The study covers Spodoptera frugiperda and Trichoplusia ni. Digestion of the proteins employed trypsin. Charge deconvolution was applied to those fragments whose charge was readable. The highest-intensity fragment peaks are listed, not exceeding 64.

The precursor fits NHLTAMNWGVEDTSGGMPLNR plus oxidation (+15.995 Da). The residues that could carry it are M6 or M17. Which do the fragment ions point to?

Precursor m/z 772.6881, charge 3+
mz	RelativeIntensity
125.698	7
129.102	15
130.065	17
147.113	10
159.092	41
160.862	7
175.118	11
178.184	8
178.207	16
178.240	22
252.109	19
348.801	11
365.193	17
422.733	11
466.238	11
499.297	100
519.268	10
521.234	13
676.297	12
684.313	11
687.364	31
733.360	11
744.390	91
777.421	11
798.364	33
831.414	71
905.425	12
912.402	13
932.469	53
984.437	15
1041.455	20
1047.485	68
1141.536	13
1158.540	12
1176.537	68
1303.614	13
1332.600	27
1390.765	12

Putting the modification on M6 matches y7 at 744.390, y8 at 831.414 and y10 at 1047.485; putting it on M17 does not. The site of modification is M6; the peptide is NHLTAM(+15.99)NWGVEDTSGGMPLNR.

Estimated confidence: very strong
Peak annotations:
175.12: y1
499.30: y4
687.36: y6
744.39: y7
831.41: y8
932.47: y9
1047.49: y10
1176.54: y11
1332.60: y13
252.11: b2
365.19: b3
466.24: b4
684.31: b6
798.36: b7
984.44: b8
1041.46: b9
521.23: b9++
1158.54: y11-H2O
519.27: b5-H2O
159.09: imm(W)